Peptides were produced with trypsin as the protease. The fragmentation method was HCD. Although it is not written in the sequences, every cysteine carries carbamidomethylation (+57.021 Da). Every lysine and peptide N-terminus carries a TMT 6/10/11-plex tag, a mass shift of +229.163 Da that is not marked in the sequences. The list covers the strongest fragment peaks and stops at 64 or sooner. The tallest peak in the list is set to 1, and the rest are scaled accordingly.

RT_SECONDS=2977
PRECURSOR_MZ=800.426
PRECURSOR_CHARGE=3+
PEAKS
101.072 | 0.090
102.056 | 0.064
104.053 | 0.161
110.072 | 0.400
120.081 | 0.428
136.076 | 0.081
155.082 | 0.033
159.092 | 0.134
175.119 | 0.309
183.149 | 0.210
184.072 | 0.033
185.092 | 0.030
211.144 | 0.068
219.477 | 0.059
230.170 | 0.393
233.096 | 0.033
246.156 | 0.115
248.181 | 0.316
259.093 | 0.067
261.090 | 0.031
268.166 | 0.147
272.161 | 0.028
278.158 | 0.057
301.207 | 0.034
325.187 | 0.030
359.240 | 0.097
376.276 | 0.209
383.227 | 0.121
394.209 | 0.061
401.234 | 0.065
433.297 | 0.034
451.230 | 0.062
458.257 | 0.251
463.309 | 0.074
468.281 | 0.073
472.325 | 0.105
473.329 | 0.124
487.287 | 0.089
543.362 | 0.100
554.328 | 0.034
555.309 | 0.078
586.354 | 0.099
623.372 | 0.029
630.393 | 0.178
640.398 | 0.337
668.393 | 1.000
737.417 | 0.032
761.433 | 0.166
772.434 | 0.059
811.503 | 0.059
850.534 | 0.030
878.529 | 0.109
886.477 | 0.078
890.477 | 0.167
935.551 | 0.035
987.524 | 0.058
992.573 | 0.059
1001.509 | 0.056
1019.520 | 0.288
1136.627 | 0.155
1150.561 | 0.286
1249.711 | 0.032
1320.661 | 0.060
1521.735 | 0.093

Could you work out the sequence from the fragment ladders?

Since the precursor at m/z 800.426 has charge 3+, its neutral mass is 2398.256 Da.

y ions, from the C-terminus, starting at water plus a proton (19.018):
y1 175.119: +156.101 = R
y2 246.156: +71.037 = A
y3 359.240: +113.084 = L/I
y4 472.325: +113.085 = L/I
y5 543.362: +71.037 = A
y6 630.393: +87.031 = S
y7 761.433: +131.040 = M
y8 890.477: +129.044 = E
y9 1019.520: +129.043 = E
y10 1150.561: +131.041 = M
y12 1320.661: +170.100 = a gap that could be A + V, or G + L/I
y ion 1521.735: +201.074 = a gap that could be N + S
Difference between MH+ and the last y ion: 877.53 = a gap, not read here

Here is the b series, read from the N-terminus and starting from a proton (1.007):
b2 401.234: +400.227 = a gap that could be G + N, after taking off the terminal +229.16
b3 458.257: +57.023 = G
b4 555.309: +97.052 = P
b5 668.393: +113.084 = L/I
b7 878.529: +210.136 = a gap that could be L/I + P
b8 935.551: +57.022 = G
b9 992.573: +57.022 = G
b11 1136.627: +144.054 = a gap that could be G + S
b12 1249.711: +113.084 = L/I

The complement of y 1320.661 lies 87.04 from b 992.573: S
The complement of y 1320.661 lies 57.02 from b 1136.627: G

These steps get as far as (400.227 Da)GPL(210.136 Da)GGSGLMEEMSALLAR, leaving the gaps open. Read L as L or I.

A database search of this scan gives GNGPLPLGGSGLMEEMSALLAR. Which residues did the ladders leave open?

The gap of 400.227 is (tmt)-GN, calculated 400.227.
The gap of 210.136 is PL, calculated 210.137.
Peptide mass: 2398.255 Da (calculated).

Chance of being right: 99%
Assignments:
  175.119 y1
  246.156 y2
  359.240 y3
  472.325 y4
  543.362 y5
  630.393 y6
  761.433 y7
  890.477 y8
  1019.520 y9
  1150.561 y10
  1320.661 y12
  1521.735 y15
  401.234 b2
  458.257 b3
  555.309 b4
  668.393 b5
  878.529 b7
  935.551 b8
  992.573 b9
  1136.627 b11
  1249.711 b12
  1001.509 y9-H2O
  383.227 b2-H2O
  640.398 a5
  850.534 a7
  155.082 internal GP
  183.149 internal PL-CO
  211.144 internal PL
  233.096 internal ME-CO
  259.093 internal EE
  261.090 internal ME
  268.166 internal GPL
  272.161 internal SAL
  325.187 internal PLGG
  102.056 imm E
  104.053 imm M
  230.170 whole tag